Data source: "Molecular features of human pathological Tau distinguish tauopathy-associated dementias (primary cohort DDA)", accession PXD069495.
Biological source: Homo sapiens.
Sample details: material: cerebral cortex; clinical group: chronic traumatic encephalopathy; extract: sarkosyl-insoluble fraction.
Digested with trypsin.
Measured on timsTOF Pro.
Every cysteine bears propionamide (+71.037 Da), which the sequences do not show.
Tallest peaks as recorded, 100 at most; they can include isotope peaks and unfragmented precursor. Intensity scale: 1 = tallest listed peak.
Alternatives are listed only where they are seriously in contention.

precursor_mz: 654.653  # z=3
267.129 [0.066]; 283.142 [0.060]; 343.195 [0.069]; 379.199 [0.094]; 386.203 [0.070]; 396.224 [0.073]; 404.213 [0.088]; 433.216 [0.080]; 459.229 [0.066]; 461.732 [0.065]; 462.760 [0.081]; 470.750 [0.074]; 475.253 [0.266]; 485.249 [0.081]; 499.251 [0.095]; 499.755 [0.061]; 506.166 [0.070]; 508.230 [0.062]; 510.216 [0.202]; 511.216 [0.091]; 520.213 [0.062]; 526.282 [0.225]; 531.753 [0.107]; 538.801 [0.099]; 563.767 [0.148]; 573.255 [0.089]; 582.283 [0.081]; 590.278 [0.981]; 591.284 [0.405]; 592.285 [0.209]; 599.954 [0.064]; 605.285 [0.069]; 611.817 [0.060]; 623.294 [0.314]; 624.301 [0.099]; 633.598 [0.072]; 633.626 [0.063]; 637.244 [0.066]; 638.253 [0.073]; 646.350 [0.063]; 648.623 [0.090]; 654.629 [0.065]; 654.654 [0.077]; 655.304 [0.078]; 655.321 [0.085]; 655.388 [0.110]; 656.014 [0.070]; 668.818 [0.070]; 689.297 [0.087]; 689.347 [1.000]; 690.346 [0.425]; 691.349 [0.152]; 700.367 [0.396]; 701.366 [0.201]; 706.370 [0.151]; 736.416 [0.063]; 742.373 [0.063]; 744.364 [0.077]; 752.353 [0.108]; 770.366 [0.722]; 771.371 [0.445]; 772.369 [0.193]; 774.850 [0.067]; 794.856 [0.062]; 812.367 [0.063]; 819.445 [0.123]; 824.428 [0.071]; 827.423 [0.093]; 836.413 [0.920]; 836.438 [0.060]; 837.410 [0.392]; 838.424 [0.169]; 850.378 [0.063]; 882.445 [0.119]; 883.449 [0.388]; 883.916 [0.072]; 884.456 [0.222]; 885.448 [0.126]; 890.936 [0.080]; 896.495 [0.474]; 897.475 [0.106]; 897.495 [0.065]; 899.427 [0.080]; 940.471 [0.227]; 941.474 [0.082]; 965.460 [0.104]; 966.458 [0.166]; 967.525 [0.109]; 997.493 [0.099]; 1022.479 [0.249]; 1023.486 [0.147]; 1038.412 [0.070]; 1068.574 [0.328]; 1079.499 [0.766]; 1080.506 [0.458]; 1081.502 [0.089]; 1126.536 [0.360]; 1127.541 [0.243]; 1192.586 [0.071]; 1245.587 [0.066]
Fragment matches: 386.203 (y4-H2O) | 404.213 (y4) | 461.732 (b8-H2O++) | 475.253 (y5) | 499.251 (b9++) | 499.755 (b9++ iso1) | 510.216 (b4) | 511.216 (b4 iso1) | 563.767 (b10++) | 573.255 (y6-NH3) | 590.278 (y6) | 591.284 (y6 iso1) | 592.285 (y6 iso2) | 605.285 (b5-H2O) | 623.294 (b5) | 624.301 (b5 iso1) | 654.654 (prec+++) | 689.347 (y7) | 690.346 (y7 iso1) | 691.349 (y7 iso2) | 706.370 (b6-CH4SO) | 736.416 (int PHQLFI) | 742.373 (a6) | 752.353 (b6-H2O) | 770.366 (b6) | 771.371 (b6 iso1) | 772.369 (b6 iso2) | 836.413 (y8) | 837.410 (y8 iso1) | 883.449 (b7) | 884.456 (b7 iso1) | 899.427 (b17-H2O++) | 940.471 (b8) | 941.474 (b8 iso1) | 965.460 (y9) | 997.493 (b9) | 1022.479 (y10) | 1023.486 (y10 iso1) | 1079.499 (y11) | 1080.506 (y11 iso1) | 1081.502 (y11 iso2) | 1126.536 (b10) | 1127.541 (b10 iso1) | 1192.586 (y12)
First choice: M[Oxidation]PHQLFIGGEFVDAEGAK
Match probability: 99%
PTMs: oxidation on M1; Elemental formula: C88H132N22O27S; Calculated mass: 1960.9353 Da; Cleavages seen: 11 of 17; Source protein: Cytosolic 10-formyltetrahydrofolate dehydrogenase (ALDH1L1, O75891); Residues: 420-437; Protein's organism: Homo sapiens; Stretches of unproven order: M1-Q4, E15-K18
Probable second peptide in the scan: LQTAPVPMPDLK/2 at m/z 655.36, with 343.195 (b3) | 700.367 (y6) | 896.495 (y8) | 967.525 (y9) | 1068.574 (y10)